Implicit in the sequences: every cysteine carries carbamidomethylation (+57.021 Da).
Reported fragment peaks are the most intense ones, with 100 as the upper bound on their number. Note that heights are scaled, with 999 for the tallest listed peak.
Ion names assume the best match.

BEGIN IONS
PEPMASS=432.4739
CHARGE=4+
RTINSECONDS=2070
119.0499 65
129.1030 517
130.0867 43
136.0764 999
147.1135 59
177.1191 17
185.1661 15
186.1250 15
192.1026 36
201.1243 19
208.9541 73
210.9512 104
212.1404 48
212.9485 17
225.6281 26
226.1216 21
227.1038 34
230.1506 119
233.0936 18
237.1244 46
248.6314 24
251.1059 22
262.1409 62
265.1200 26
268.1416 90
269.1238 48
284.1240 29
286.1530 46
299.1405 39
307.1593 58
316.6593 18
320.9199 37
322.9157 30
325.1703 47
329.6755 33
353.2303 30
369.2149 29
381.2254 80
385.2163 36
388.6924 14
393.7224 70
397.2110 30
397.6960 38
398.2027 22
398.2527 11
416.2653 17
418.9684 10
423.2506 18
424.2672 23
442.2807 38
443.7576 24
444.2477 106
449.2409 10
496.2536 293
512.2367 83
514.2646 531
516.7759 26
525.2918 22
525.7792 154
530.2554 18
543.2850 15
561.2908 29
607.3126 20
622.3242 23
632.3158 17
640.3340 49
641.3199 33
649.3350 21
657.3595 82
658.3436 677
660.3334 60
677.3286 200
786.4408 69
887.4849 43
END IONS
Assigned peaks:
mz,ion
136.0764,Imm-Y
658.3436,y6
514.2646,b4
129.1030,y1-H2O
496.2536,b4-H2O
677.3286,b5
525.7792,y9^2
230.1506,internal TK
444.2477,y8^2
268.1416,b2-H2O
512.2367,internal PQ(+0.98)GLD
381.2254,b3-H2O
393.7224,y7^2
786.4408,y7
262.1409,y2
147.1135,y1
640.3340,y6-H2O
212.1404,internal TK-H2O
269.1238,b2-NH3
286.1530,b2
237.1244,internal YT-CO
887.4849,y8
130.0867,y1-NH3
227.1038,internal PQ(+0.98)
641.3199,y6-NH3
329.6755,y6^2
397.2110,internal PQ(+0.98)GL
284.1240,internal PQ(+0.98)G
561.2908,y5
265.1200,internal YT
516.7759,y9-H2O^2
248.6314,b4-H2O^2
649.3350,a5
607.3126,y10^2
543.2850,y5-H2O
Call: ERLDYYTKPQ(+0.98)GLDK (very high)
Modified residues: deamidation on Q10
Theoretical neutral mass: 1725.8574 Da
Precursor error: +5.3 ppm
Matched intensity: 80%
Bonds covered: 9 of 13
Source protein: Ankyrin repeat and MYND domain-containing protein 2 (ANKMY2, Q8IV38)
Protein positions: 139-152
Species: Homo sapiens
Order not fixed by the main ion series: E1-R2, L3-D4, Q10-L12

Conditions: Organism: Homo sapiens. Peptides were produced with trypsin as the protease. Ions fragmented via HCD.